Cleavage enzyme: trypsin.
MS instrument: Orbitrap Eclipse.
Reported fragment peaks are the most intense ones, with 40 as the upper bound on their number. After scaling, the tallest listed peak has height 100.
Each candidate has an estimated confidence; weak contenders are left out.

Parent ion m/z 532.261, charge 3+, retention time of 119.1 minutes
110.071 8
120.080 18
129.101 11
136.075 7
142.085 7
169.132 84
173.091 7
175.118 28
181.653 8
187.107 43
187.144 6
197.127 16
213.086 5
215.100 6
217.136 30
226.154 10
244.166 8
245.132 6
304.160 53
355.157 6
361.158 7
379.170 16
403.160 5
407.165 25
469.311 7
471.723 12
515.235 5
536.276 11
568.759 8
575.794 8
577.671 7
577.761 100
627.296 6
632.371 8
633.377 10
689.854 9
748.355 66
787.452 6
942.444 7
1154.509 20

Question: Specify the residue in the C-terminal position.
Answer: Arginine (R)

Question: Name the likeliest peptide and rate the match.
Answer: LMPVPDGHPDVFDR, 0.99

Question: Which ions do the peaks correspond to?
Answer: y10++ 577.761, internal-PV-CO 169.132, y6 748.355, internal-DV-CO 187.107, a2 217.136, y1 175.118, internal-PDGH 407.165, y10 1154.509, imm. F 120.080, internal-PV 197.127, y8++ 471.723, y4 536.276, imm. H 110.071, y10-H2O++ 568.759, y8 942.444, b2 245.132, internal-DV 215.100, y11++ 627.296, internal-PD 213.086

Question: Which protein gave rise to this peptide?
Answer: Conserved protein (Rv0466, O53751), residues 7 to 20.

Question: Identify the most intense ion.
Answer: m/z 577.761 is y10++: the last 10 residues (PDGHPDVFDR), charge 2+.